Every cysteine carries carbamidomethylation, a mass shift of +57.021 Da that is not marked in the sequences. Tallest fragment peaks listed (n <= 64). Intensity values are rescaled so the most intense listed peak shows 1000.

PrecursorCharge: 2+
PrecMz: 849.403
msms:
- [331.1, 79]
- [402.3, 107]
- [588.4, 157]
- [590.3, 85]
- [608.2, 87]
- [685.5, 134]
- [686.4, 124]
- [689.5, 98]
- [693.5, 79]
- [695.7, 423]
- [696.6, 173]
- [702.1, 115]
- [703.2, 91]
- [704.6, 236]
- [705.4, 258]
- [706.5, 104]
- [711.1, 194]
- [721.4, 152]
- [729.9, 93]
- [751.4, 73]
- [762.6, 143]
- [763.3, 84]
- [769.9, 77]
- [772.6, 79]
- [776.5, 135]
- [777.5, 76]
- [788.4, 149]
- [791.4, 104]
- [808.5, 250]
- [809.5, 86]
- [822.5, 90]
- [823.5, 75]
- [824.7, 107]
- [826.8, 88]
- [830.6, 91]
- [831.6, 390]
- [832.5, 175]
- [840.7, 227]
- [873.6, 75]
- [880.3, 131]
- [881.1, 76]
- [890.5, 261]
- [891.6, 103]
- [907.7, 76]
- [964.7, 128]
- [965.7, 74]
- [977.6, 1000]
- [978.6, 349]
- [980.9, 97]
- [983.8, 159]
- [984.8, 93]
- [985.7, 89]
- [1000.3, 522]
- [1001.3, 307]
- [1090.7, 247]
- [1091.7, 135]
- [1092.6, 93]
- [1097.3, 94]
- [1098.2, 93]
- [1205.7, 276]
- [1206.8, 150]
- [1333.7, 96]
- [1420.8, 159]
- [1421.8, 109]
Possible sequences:
1. YNSQDISNSTWALAK [99%]
Modifications: none; Formula: C74H112N20O26; Calculated mass: 1696.8057 Da; Protein match: RAP domain-containing protein (CHLRE_15g640400v5, A0A2K3CWL1); Position in protein: 425-439; Species: Chlamydomonas reinhardtii
Marked peaks:
y9+: 977.6
y9+ iso1: 978.6
y11+: 1205.7
y8+: 890.5
b7+: 808.5
y10+: 1090.7
precursor-H2O++: 840.7
y13++: 711.1
y13+: 1420.8
y5+: 588.4
b6+: 721.4
y11+ iso1: 1206.8
y7+: 776.5
y10+ iso1: 1091.7
y13+ iso1: 1421.8
y4+: 402.3
b7-NH3+: 791.4
y8+ iso1: 891.6
y6+: 689.5
y12+: 1333.7
b5+: 608.2
b7+ iso1: 809.5
b5-H2O+: 590.3
a6+: 693.5
y7+ iso1: 777.5
y8-NH3+: 873.6

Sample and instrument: Taxonomy: Chlamydomonas reinhardtii. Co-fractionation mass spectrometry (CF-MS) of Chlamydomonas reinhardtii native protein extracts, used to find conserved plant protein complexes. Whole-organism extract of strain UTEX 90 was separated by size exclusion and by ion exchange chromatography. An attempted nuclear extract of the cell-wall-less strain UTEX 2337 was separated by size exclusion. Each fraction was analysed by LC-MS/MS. Recorded for this sample: run type: fraction series; strain: UTEX 2337 (cell wall-less); material: whole cells; extract: nuclear extract (CelLytic PN kit); method: size exclusion fractionation (BioSep-SEC-s4000), Orbitrap Fusion; fraction: 34. Digestion of the proteins employed trypsin. Expect fragment mass errors of up to 0.5 m/z.